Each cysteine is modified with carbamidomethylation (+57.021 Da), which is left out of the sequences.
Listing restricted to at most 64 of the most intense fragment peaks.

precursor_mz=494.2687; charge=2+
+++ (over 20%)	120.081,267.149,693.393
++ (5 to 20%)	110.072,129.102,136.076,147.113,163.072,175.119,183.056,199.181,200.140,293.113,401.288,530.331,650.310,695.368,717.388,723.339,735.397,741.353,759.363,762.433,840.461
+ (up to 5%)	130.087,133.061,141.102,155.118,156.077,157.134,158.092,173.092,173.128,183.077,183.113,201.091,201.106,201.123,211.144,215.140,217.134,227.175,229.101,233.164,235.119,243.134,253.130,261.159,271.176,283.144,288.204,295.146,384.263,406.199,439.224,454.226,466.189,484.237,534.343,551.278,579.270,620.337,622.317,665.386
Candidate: FFYELIR
Estimated confidence: high, 99%
Modifications: none
Observed mass: 986.523 Da
Marked peaks: Imm-F at 120.081; Imm-Y at 136.076; y1-NH3 at 158.092; y1 at 175.119; int. LI-CO at 199.181; int. EL-CO at 215.140; int. LI at 227.175; int. EL at 243.134; a2 at 267.149; y2-NH3 at 271.176; y2 at 288.204; int. YE at 293.113; b2 at 295.146; y3-NH3 at 384.263; y3 at 401.288; int. YEL at 406.199; y4 at 530.331; y5 at 693.393; y6 at 840.461

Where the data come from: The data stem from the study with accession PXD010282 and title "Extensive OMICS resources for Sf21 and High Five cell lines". Organisms in this study: Spodoptera frugiperda and Trichoplusia ni. Proteins were cut into peptides with trypsin. Fragment peaks have been charge-reduced to 1+ wherever their charge could be determined.